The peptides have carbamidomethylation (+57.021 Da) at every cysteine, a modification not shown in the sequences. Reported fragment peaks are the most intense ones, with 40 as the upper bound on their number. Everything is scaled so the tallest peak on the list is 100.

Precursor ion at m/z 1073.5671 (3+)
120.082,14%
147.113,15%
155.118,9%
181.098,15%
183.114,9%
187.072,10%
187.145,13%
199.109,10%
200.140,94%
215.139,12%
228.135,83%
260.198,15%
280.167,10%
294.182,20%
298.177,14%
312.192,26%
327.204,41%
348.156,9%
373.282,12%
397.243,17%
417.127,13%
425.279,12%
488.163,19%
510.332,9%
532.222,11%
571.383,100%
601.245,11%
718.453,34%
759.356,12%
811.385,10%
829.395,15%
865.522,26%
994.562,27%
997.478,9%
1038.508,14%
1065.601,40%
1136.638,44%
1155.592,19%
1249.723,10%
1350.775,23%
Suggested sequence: NIVSETDPSLVIAGEDDITLAAEFFPTLLK (very strong, 99%)
Error: +4.6 ppm
Intensity explained: 90%
Bond coverage: 15 of 29
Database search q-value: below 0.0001
Order not shown by the fragments: N1-I2, S4-D7, P8-V11, I12-I18, P26-T27
Explained peaks: imm(F) = 120.082 | y1 = 147.113 | int PT-18 = 181.098 | int GE = 187.072 | y3^2+ = 187.145 | int PT = 199.109 | a2 = 200.140 | int IT = 215.139 | b2 = 228.135 | y2 = 260.198 | int PSL-18 = 280.167 | int PTL-18 = 294.182 | int PSL = 298.177 | int PTL = 312.192 | b3 = 327.204 | int AEF = 348.156 | y3 = 373.282 | int PSLV = 397.243 | int GEDD = 417.127 | int PTLL = 425.279 | int PSLVI = 510.332 | y5 = 571.383 | y6 = 718.453 | b7 = 759.356 | y7 = 865.522 | y8 = 994.562 | b10-18 = 1038.508 | y9 = 1065.601 | y10 = 1136.638 | b11 = 1155.592 | y11 = 1249.723 | y12 = 1350.775

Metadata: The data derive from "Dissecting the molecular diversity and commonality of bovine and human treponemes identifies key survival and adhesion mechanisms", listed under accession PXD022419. Recorded for this sample: material: cell pellet. Protein digestion was performed with trypsin. Instrument for these spectra: Q Exactive.